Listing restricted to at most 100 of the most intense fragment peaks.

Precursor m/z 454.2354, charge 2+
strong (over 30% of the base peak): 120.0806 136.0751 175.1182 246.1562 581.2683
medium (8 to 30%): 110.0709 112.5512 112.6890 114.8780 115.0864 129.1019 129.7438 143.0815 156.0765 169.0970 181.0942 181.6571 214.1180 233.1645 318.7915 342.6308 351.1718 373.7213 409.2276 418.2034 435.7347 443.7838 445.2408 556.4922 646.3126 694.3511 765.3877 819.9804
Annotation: 115.09 (a2) | 136.08 (imm(Y)) | 143.08 (b2) | 175.12 (y1) | 214.12 (b3) | 246.16 (y2) | 418.20 (y4) | 581.27 (y5) | 694.35 (y6) | 765.39 (y7)
Match: AAAIYGDAR, 99%
Calculated mass: 906.4559 Da; Mass error: +0.3 ppm; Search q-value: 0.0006; Residues whose order the peaks leave open: G6-D7

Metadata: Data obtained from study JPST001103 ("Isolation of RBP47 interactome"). Derived from Arabidopsis thaliana. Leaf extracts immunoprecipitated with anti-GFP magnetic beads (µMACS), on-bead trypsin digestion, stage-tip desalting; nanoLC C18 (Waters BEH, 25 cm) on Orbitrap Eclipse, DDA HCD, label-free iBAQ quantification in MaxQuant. The sample: material: leaf; extract: anti-GFP immunoprecipitate, on-bead tryptic digest. Digestion enzyme: trypsin.